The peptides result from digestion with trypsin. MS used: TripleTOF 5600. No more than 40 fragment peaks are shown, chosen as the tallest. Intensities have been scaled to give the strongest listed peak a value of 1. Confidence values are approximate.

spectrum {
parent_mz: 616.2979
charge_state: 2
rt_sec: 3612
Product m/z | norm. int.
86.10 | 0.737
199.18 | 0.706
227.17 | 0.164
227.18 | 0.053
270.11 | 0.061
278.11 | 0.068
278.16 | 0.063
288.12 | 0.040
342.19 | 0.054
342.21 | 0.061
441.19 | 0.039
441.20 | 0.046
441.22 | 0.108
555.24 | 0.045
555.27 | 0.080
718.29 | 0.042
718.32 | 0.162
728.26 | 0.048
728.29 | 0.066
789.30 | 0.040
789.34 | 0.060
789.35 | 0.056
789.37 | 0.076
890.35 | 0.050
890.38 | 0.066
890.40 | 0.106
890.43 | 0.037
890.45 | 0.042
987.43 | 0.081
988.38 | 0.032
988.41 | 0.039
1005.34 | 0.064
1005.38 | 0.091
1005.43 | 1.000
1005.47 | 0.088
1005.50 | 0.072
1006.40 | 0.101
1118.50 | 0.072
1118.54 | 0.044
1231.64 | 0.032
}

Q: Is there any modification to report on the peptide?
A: No, none.

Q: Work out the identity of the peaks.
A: {"278.16": "y2 +MK", "441.22": "y3 +Y", "555.27": "y4 +N", "718.32": "y5 +Y", "789.35": "y6 +A", "890.40": "y7 +T", "1005.43": "y8 +D", "1118.50": "y9 +I", "227.17": "b2 +LI", "342.21": "b3 +D", "987.43": "y8-H2O", "988.41": "y8-NH3", "199.18": "a2", "278.11": "int(YN)", "288.12": "int(DTA)", "86.10": "L/I immonium"}

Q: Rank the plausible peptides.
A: LIDTAYNYMK
Conf.: 0.99

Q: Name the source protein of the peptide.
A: Small ribosomal subunit protein uS2 (rpsB, A5VJC5, Limosilactobacillus reuteri), residues 49 to 58.

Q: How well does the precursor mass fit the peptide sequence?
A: Since the calculated m/z is 616.3050, the error works out to -11.5 ppm.

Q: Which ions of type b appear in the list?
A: b2 and b3.